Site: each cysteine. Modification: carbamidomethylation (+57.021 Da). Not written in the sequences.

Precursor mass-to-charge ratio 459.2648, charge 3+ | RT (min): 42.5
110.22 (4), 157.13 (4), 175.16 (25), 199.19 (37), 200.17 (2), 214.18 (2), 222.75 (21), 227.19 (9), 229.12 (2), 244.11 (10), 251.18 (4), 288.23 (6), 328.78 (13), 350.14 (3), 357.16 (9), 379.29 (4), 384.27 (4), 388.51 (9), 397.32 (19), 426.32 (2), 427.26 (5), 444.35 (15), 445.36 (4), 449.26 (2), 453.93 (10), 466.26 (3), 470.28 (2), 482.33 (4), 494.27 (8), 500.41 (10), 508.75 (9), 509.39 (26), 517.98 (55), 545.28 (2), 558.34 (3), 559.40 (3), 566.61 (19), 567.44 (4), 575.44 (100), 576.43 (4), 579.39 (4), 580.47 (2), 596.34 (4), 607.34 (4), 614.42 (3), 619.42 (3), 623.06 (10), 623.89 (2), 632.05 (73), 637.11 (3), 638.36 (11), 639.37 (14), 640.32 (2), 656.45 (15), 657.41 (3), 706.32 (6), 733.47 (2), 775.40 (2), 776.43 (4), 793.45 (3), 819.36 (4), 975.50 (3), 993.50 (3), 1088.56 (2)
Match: ILDQIHPDLRR
Reliability: confident, 99%
Close rivals: none found
Calculated monoisotopic mass: 1374.7732 Da
Error: -0.4 ppm
Bond coverage: 8 of 10
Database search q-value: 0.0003
Precursor neutral mass: 1374.773 Da
Peak identities: 110.22 [H immonium], 175.16 [y1], 199.19 [a2], 222.75 [y3++], 227.19 [b2], 328.78 [y5++], 388.51 [y6-H2O++], 397.32 [y6++], 426.32 [y3-H2O], 427.26 [y3-NH3], 444.35 [y3], 445.36 [y3 13C], 453.93 [y7++], 470.28 [b4], 508.75 [y8-H2O++], 517.98 [y8++], 566.61 [y9-H2O++], 575.44 [y9++], 623.06 [y10-H2O++], 632.05 [y10++], 638.36 [y5-H2O], 639.37 [y5-NH3], 640.32 [y5-NH3 13C], 656.45 [y5], 657.41 [y5 13C], 793.45 [y6]

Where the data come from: The study covers Rhizobium sp. Leaf68 and Sphingomonas sp. Leaf257. Protease: trypsin. Data were collected with HCD fragmentation on Orbitrap Fusion. MS2 resolution: low (0.5 m/z tolerance).